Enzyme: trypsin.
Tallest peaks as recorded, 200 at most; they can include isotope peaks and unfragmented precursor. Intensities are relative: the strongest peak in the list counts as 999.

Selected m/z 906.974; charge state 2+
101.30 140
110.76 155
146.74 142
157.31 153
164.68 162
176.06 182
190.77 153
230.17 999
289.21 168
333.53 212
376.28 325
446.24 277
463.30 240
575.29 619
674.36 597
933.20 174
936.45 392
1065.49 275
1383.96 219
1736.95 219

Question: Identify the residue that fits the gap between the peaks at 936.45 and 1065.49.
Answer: gap=129.04; residue=glutamate (E); residue mass=129.04

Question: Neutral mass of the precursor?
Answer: By the relation M = (m/z − 1.00728) × 2, M is 1811.933 Da.

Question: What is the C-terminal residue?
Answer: K (lysine).

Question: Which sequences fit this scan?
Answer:
* [+229.1629]-SEEVFDEWVSK[+229.1629]	almost certain, 99%

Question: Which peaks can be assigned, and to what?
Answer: 230.17 -> cleaved tag | 289.21 -> a1 | 376.28 -> y1 | 446.24 -> b2 | 463.30 -> y2 | 575.29 -> b3 | 674.36 -> b4 | 936.45 -> b6 | 1065.49 -> b7

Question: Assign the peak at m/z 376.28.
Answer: The ion y1 accounts for m/z 376.28: the last residue (K), charge 1+.